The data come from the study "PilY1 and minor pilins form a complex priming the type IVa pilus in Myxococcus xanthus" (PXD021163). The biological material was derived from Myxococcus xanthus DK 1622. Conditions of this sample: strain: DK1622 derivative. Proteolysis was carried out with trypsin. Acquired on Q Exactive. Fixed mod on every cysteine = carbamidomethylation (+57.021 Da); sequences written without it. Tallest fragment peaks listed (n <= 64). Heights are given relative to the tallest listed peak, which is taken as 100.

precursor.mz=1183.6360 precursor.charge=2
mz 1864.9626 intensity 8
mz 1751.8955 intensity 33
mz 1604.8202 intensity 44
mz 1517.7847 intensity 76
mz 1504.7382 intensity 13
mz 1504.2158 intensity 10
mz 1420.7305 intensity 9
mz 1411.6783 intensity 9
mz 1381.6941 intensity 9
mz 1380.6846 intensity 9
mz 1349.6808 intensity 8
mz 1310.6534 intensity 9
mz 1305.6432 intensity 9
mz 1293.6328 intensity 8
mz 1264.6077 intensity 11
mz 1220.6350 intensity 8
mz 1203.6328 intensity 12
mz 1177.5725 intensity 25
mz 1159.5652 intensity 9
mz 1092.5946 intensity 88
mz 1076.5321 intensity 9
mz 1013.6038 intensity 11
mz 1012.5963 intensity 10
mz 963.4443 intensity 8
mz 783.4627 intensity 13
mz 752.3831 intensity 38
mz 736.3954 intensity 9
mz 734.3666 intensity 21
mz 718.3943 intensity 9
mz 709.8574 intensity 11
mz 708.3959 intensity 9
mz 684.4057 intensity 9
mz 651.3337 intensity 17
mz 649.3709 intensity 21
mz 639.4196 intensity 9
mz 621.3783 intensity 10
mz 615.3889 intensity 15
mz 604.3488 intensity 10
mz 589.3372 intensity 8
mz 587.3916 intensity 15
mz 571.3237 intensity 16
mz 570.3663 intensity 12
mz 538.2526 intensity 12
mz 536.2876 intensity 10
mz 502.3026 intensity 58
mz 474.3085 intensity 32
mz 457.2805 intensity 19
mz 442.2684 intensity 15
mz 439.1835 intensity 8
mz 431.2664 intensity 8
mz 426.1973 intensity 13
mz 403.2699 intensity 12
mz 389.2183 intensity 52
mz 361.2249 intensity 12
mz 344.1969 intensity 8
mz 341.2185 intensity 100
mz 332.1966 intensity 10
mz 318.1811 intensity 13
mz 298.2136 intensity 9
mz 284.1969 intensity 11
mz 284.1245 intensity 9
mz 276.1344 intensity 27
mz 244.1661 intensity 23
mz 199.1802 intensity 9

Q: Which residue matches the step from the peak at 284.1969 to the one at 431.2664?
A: The residue matching the gap of 147.0695 is phenylalanine (F), residue mass 147.0684.

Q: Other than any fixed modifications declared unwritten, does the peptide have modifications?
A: No, none to report.

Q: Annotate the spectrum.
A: 244.1661 y2 | 341.2185 y3 | 442.2684 y4 | 783.4627 y7 | 1092.5946 y10 | 1420.7305 y13 | 1517.7847 y14 | 1604.8202 y15 | 1751.8955 y16 | 1864.9626 y17 | 284.1969 b3 | 431.2664 b4 | 502.3026 b5 | 615.3889 b6 | 1203.6328 y11-NH3 | 199.1802 a2 | 403.2699 a4 | 474.3085 a5 | 587.3916 a6 | 276.1344 internal GFA | 318.1811 internal LGF | 332.1966 internal FAI | 389.2183 internal LGFA | 426.1973 internal PAEQ | 439.1835 internal PPDE | 538.2526 internal PPDEV | 651.3337 internal PPDEVL

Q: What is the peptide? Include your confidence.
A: LLGFAIFSPAEQPPDEVLTPPK - 0.99

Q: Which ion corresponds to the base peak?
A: The ion at m/z 341.2185 is y3, corresponding to the last 3 residues (PPK), charge 1+.

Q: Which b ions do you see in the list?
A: b3, b4, b5 and b6.

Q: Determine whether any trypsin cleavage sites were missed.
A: No missed cleavages.